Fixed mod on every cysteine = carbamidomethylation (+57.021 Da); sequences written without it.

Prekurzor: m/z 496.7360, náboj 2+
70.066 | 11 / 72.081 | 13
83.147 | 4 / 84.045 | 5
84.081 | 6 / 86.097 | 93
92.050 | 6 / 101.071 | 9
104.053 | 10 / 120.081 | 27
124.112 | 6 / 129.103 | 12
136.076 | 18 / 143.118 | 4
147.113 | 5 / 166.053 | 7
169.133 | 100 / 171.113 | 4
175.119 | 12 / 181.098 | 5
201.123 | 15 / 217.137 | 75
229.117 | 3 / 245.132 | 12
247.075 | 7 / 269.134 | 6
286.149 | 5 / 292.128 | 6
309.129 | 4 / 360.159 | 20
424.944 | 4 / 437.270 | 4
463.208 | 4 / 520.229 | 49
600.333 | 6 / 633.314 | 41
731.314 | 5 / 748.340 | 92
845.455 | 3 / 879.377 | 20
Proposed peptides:
1. LMDIGCQR (99%)
Modified residues: only the fixed ones
Monoisotopic mass: 991.4579 Da
Mass error: -0.5 ppm
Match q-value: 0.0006
Order not shown by the fragments: C6-Q7
Assigned peaks: {"imm Q-17": 84.045, "imm L/I": 86.097, "imm Q": 101.071, "imm M": 104.053, "internal IG-28": 143.118, "internal IG": 171.113, "y1": 175.119, "internal DI-28": 201.123, "a2": 217.137, "internal DI": 229.117, "b2": 245.132, "internal MD": 247.075, "y2-17": 286.149, "b3": 360.159, "y3": 463.208, "y4": 520.229, "y5": 633.314, "y6-17": 731.314, "y6": 748.340, "y7": 879.377}

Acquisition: Sample details: organism: bacterioplankton community (unclassified bacteria); material: seawater, 0.2-3 µm filter fraction (free-living bacteria); setting: coastal North Sea, 1 m depth, spring phytoplankton bloom; time: sampling day 7; time of day: 9 pm (late); fraction: gel slice 20. The protease used was trypsin. Spectra were recorded on Q Exactive using HCD fragmentation.